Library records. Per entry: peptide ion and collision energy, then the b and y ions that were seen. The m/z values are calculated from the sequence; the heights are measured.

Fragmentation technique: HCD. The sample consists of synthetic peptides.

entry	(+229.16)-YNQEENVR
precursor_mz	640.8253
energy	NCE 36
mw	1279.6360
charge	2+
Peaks
175.119   69% <y1>, 274.187   11% <y2>, 388.230   35% <y3>, 393.234   29% <b1>, 507.276   29% <b2>, 517.273   34% <y4>, 635.335   40% <b3>, 646.315   12% <y5>, 764.378   68% <b4>, 774.374   19% <y6>
888.417   58% <y7>, 893.420   72% <b5>, 1007.463   100% <b6>, 1106.532   44% <b7>

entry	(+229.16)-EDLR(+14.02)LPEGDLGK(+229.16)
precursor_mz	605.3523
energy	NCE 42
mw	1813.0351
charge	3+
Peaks
359.213   14% <b1>, 376.276   14% <y1>, 379.224   20% <b4^2+>, 433.297   46% <y2>, 472.766   11% <y7^2+>, 474.240   100% <b2>, 529.308   3% <y8^2+>, 546.381   51% <y3>, 548.814   10% <b7^2+>, 577.324   2% <b8^2+>
587.324   15% <b3>, 634.838   40% <b9^2+>, 661.408   9% <y4>, 670.909   55% <y10^2+>, 718.430   32% <y5>, 728.422   7% <y11^2+>, 757.441   3% <b4>, 847.472   14% <y6>, 944.525   31% <y7>, 1057.609   6% <y8>
1096.620   2% <b7>, 1268.668   7% <b9>

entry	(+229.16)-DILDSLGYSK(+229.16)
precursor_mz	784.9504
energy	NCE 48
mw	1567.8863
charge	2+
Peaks
345.197   100% <b1>, 376.276   10% <y1>, 458.281   22% <b2>, 463.308   10% <y2>, 571.365   8% <b3>, 626.371   3% <y3>, 683.393   7% <y4>, 686.392   27% <b4>, 773.424   8% <b5>, 796.477   2% <y5>
883.509   3% <y6>, 886.508   2% <b6>, 943.530   3% <b7>

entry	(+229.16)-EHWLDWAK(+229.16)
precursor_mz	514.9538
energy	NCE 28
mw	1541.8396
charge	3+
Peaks
248.639   3% <b2^2+>, 317.200   6% <y3^2+>, 341.679   66% <b3^2+>, 359.213   3% <b1>, 376.276   37% <y1>, 398.221   26% <b4^2+>, 447.313   65% <y2>, 455.735   100% <b5^2+>, 496.272   61% <b2>, 524.295   2% <y6^2+>
548.774   12% <b6^2+>, 584.293   7% <b7^2+>, 633.392   43% <y3>, 682.351   14% <b3>, 748.419   58% <y4>, 795.435   6% <b4>, 861.503   11% <y5>, 910.462   16% <b5>

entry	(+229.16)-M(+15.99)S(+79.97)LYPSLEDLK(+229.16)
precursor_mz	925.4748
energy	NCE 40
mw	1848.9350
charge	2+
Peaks
376.276   59% <y1>, 377.206   12% <b1>, 489.360   100% <y2>, 515.803   1% <y7^2+>, 544.204   1% <b2>, 597.334   1% <y8^2+>, 604.387   23% <y3>, 733.429   12% <y4>, 820.351   3% <b4>, 846.513   9% <y5>
933.545   7% <y6>, 1030.598   56% <y7>, 1193.661   11% <y8>, 1306.746   4% <y9>

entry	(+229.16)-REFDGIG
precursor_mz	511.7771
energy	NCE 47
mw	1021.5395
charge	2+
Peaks
189.123   6% <y2>, 386.271   9% <b1>, 389.208   100% <b4^2+>, 417.719   20% <b5^2+>, 515.314   2% <b2>, 662.382   5% <b3>, 777.409   19% <b4>, 834.431   9% <b5>

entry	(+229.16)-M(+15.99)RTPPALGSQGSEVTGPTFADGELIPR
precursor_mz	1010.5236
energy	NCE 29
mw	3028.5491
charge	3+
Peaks
175.119   8% <y1>, 272.172   52% <y2>, 385.256   10% <y3>, 450.252   6% <b6^2+>, 498.340   20% <y4>, 506.794   3% <b7^2+>, 535.305   3% <b8^2+>, 578.821   5% <b9^2+>, 608.322   12% <y11^2+>, 634.354   9% <b3>
636.833   4% <y12^2+>, 642.850   10% <b10^2+>, 671.361   10% <b11^2+>, 684.404   97% <y6>, 687.357   3% <y13^2+>, 714.877   14% <b12^2+>, 779.398   68% <b13^2+>, 799.431   27% <y7>, 828.932   29% <b14^2+>, 870.468   45% <y8>
879.456   24% <b15^2+>, 899.497   8% <b6>, 907.967   14% <b16^2+>, 1007.017   5% <b18^2+>, 1012.581   7% <b7>, 1017.536   31% <y9>, 1069.603   3% <b8>, 1080.552   3% <b19^2+>, 1118.584   16% <y10>, 1156.635   6% <b9>
1173.583   8% <b21^2+>, 1198.608   11% <y24^2+>, 1215.637   65% <y11>, 1266.615   6% <b23^2+>, 1272.658   95% <y12>, 1323.158   3% <b24^2+>, 1341.715   3% <b11>, 1373.706   100% <y13>, 1379.700   3% <b25^2+>, 1428.747   5% <b12>
1472.774   25% <y14>, 1557.789   6% <b13>, 1601.817   7% <y15>, 1656.858   4% <b14>, 1688.849   5% <y16>, 1745.870   9% <y17>

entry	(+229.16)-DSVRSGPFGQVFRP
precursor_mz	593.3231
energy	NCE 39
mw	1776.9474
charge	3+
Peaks
116.071   24% <y1>, 272.172   9% <y2>, 344.203   25% <b4^2+>, 345.197   24% <b1>, 387.719   5% <b5^2+>, 416.230   14% <b6^2+>, 419.240   13% <y3>, 425.732   1% <y7^2+>, 432.229   26% <b2>, 464.756   3% <b7^2+>
474.259   7% <y8^2+>, 518.309   12% <y4>, 531.298   21% <b3>, 538.290   16% <b8^2+>, 566.801   21% <b9^2+>, 624.336   3% <y11^2+>, 630.830   100% <b10^2+>, 646.367   12% <y5>, 673.870   2% <y12^2+>, 680.365   32% <b11^2+>
703.389   41% <y6>, 717.386   37% <y13^2+>, 753.899   16% <b12^2+>, 831.452   1% <b6>, 850.457   21% <y7>, 947.510   12% <y8>, 1004.531   11% <y9>, 1075.573   1% <b8>, 1091.563   13% <y10>, 1132.595   2% <b9>
1260.653   3% <b10>

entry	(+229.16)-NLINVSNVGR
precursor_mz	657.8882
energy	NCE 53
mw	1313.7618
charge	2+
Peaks
175.119   35% <y1>, 232.140   11% <y2>, 331.209   6% <y3>, 344.213   100% <b1>, 445.252   4% <y4>, 457.297   72% <b2>, 532.284   3% <y5>, 570.381   26% <b3>, 631.352   2% <y6>, 684.424   29% <b4>
745.395   2% <y7>, 783.493   2% <b5>

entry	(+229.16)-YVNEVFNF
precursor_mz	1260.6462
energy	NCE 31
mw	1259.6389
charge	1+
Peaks
280.129   1% <y2>, 393.234   32% <b1>, 492.302   25% <b2>, 606.345   23% <b3>, 735.387   100% <b4>, 834.456   63% <b5>, 981.524   30% <b6>, 1095.567   21% <b7>

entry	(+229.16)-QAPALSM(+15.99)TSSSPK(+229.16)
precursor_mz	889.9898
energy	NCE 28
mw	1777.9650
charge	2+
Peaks
358.229   60% <b1>, 429.266   100% <b2>, 473.328   60% <y2>, 710.440   20% <b5>, 1350.714   20% <y11>